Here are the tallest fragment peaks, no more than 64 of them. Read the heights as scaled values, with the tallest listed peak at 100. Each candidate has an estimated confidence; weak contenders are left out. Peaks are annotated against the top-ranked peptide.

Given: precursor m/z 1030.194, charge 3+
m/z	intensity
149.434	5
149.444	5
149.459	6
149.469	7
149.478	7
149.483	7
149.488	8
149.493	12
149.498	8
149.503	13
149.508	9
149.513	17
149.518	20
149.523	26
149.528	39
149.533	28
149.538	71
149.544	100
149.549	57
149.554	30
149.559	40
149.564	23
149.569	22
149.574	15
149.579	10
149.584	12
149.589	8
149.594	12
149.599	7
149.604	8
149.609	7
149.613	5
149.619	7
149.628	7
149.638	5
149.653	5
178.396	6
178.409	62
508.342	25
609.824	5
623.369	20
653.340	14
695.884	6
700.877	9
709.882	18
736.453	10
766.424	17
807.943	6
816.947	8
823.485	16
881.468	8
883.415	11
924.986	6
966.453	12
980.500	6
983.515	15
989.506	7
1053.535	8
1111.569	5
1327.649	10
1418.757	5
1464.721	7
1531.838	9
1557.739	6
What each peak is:
508.342  y2
623.369  y3
736.453  y4
823.485  y5
983.515  y6
1111.569  y7
1327.649  y9
1557.739  y11
609.824  b9(2+)
653.340  b10(2+)
1418.757  b11
709.882  b11(2+)
1531.838  b12
766.424  b12(2+)
816.947  b13(2+)
881.468  b14(2+)
924.986  b15(2+)
989.506  b16(2+)
1053.535  b17(2+)
700.877  b11-H2O(2+)
807.943  b13-H2O(2+)
980.500  b16-H2O(2+)
ID: (+304.21)-RPSPSSQSSSLLTESEQC(+57.02)SLDGK(+304.21) [secure, 99%]
Formula: C115[13C]14H216N32[15N]4O48S; Matched intensity: 23%; Backbone bonds with an ion: 13 of 22; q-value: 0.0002; Taxon: Homo sapiens; Precursor neutral mass: 3087.560 Da

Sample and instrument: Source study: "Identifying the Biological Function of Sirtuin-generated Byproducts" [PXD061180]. The sample comes from Homo sapiens. The protease used was trypsin. Acquisition: HCD on Orbitrap Fusion Lumos.